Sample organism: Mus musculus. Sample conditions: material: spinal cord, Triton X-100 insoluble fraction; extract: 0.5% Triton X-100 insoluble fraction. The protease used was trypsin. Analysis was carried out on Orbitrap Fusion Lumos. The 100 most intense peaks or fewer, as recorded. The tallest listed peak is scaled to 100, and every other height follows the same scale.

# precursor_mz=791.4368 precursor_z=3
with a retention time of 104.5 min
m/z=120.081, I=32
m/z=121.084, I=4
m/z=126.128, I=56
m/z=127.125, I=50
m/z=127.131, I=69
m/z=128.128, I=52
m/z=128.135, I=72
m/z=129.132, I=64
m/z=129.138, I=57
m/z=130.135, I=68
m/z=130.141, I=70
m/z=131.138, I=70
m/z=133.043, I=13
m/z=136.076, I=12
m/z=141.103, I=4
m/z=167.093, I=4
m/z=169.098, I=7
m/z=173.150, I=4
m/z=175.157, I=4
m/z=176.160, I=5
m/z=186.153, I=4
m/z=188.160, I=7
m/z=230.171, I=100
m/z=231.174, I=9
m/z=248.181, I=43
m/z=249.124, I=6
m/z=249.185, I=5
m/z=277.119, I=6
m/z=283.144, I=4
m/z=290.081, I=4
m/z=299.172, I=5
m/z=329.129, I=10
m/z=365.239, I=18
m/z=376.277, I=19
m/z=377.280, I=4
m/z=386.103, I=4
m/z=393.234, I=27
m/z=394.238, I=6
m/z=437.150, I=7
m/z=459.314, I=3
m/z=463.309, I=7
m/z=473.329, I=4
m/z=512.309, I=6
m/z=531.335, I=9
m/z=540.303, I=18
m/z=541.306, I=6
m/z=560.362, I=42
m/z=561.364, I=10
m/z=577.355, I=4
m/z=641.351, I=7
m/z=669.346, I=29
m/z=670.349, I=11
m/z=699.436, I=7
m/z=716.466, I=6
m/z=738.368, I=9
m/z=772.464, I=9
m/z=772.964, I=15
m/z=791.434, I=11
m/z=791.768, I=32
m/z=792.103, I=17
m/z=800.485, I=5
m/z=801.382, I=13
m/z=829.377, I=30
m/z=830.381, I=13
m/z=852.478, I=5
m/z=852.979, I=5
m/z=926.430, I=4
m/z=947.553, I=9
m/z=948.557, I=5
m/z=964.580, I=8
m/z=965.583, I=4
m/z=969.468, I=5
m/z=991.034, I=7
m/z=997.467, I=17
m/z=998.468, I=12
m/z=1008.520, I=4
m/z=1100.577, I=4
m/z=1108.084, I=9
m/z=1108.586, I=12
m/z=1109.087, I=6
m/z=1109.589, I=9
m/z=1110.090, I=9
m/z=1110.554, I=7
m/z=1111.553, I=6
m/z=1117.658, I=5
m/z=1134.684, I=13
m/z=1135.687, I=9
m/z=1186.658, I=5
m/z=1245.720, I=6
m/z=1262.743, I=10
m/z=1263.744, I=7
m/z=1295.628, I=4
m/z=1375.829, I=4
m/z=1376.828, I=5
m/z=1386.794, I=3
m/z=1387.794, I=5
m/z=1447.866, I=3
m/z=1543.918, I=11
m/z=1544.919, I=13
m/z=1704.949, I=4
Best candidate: (tmt)-YFEC(cam)PALQGIFTRPSK(tmt)
P(correct): 99%
Also possible: none in contention
Modified residues: a TMT 6/10/11-plex tag on the N-terminus, carbamidomethylation on C4 and a TMT 6/10/11-plex tag on K16
Elemental formula: C104[13C]8H172N24[15N]2O28S
Calculated mass: 2371.2764 Da
Error: +5.1 ppm
Matched intensity: 85%
Measured neutral mass: 2371.289 Da
Residues whose order the peaks leave open: F11-T12
Annotated peaks:
imm(F) 120.081
imm(F) M+1 121.084
reporter ion 126.128
reporter ion 127.125
reporter ion 127.131
reporter ion 128.128
reporter ion 128.135
reporter ion 129.132
reporter ion 129.138
reporter ion 130.135
reporter ion 130.141
reporter ion 131.138
imm(C(cam)) 133.043
imm(Y) 136.076
internal-PA-CO 141.103
internal-PA 169.098
tag ion 230.171
tag ion M+1 231.174
internal-FT 249.124
internal-FE 277.119
internal-EC(cam) 290.081
internal-LQG 299.172
internal-C(cam)PA 329.129
a1+ 365.239
y1+ 376.277
y1+ M+1 377.280
b1+ 393.234
b1+ M+1 394.238
internal-FEC(cam) 437.150
y2+ 463.309
a2+ 512.309
b2+ 540.303
b2+ M+1 541.306
y3+ 560.362
y3+ M+1 561.364
a3+ 641.351
b3+ 669.346
b3+ M+1 670.349
y4-NH3+ 699.436
y4+ 716.466
y12++ 772.464
y12++ M+1 772.964
prec+++ 791.434
y5-NH3+ 800.485
a4+ 801.382
b4+ 829.377
b4+ M+1 830.381
y13++ 852.478
y13++ M+1 852.979
b5+ 926.430
y6-NH3+ 947.553
y6-NH3+ M+1 948.557
y6+ 964.580
y6+ M+1 965.583
a6+ 969.468
b6+ 997.467
b6+ M+1 998.468
b7+ 1110.554
b7+ M+1 1111.553
y8-NH3+ 1117.658
y8+ 1134.684
y8+ M+1 1135.687
y9-NH3+ 1245.720
y9+ 1262.743
y9+ M+1 1263.744
b9+ 1295.628
y10+ 1375.829
y10+ M+1 1376.828
y12+ 1543.918
y12+ M+1 1544.919